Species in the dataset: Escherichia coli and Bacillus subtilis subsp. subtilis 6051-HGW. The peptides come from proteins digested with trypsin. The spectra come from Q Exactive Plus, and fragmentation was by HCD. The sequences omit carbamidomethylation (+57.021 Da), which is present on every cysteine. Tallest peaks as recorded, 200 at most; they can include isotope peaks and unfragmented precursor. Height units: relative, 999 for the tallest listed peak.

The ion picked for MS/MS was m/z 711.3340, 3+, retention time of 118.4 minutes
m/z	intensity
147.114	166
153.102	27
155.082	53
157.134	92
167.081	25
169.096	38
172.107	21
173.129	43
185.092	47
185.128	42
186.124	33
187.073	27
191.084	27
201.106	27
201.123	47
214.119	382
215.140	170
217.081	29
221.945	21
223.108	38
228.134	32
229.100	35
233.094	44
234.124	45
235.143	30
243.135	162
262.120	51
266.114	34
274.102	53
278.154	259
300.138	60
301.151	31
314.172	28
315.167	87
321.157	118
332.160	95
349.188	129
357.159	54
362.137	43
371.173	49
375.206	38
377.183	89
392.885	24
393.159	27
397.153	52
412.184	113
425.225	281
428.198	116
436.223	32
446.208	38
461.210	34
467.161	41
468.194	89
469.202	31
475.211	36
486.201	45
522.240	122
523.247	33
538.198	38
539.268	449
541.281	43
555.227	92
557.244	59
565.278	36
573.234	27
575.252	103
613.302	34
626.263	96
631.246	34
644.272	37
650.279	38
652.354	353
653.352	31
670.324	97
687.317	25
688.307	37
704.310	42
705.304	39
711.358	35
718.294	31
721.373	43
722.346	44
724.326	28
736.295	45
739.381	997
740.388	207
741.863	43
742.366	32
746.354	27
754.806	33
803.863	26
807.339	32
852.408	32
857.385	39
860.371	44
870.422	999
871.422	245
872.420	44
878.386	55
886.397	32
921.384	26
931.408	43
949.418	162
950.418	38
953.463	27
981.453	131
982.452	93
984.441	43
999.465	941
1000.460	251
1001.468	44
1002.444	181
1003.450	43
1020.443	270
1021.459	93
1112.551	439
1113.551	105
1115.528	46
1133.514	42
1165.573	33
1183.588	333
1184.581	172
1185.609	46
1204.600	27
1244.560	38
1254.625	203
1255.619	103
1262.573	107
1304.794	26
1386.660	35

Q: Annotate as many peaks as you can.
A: 147.11 y1, 155.08 GP internal, 157.13 AL-28 internal, 173.13 SL-28 internal, 185.13 AL internal, 186.12 a3, 187.07 EG internal, 201.11 PM-28 internal, 201.12 SL internal, 214.12 b3, 215.14 LE-28 internal, 217.08 SE internal, 228.13 LN internal, 229.10 PM internal, 234.12 NF-28 internal, 243.14 LE internal, 262.12 NF internal, 274.10 SEG internal, 278.15 y2, 300.14 PMA internal, 314.17 ALE internal, 315.17 SLN internal, 349.19 a4, 357.16 GPMA internal, 371.17 PMAA internal, 375.21 LNF internal, 377.18 b4, 393.16 NFM internal, 425.23 y3, 446.21 b5-18, 461.21 LEMS internal, 522.24 y4-17, 523.25 y4-17 M+1, 539.27 y4, 575.25 b6-18, 613.30 PMAALE internal, 650.28 b7, 652.35 y5, 653.35 y5 M+1, 721.37 y6-18, 739.38 y6, 740.39 y6 M+1, 741.86 y13^2, 742.37 y13^2 M+1, 852.41 y7-18, 860.37 b9-18, 870.42 y7, 871.42 y7 M+1, 872.42 y7 M+2, 931.41 b10-18, 949.42 b10, 950.42 b10 M+1, 981.45 y8-18, 982.45 y8-18 M+1, 999.47 y8, 1000.46 y8 M+1, 1001.47 y8 M+2, 1002.44 b11-18, 1003.45 b11-18 M+1, 1020.44 b11, 1112.55 y9, 1113.55 y9 M+1, 1115.53 b12-18, 1165.57 y10-18, 1183.59 y10, 1184.58 y10 M+1, 1244.56 b13-18, 1254.63 y11, 1255.62 y11 M+1, 1262.57 b13

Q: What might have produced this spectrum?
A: GGVYSEGPMAALEMSLNFMK - very high

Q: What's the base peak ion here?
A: Identity of m/z 870.422: y7 - the last 7 residues (MSLNFMK), charge 1+.

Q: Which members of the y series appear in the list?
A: y1, y2, y3, y4, y5, y6, y7, y8, y9, y10, y11 and y13.

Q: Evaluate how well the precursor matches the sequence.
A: The expected m/z is 711.3335, making the error +0.6 ppm.

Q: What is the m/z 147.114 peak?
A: The peak at m/z 147.114 is y1: the last residue (K), charge 1+.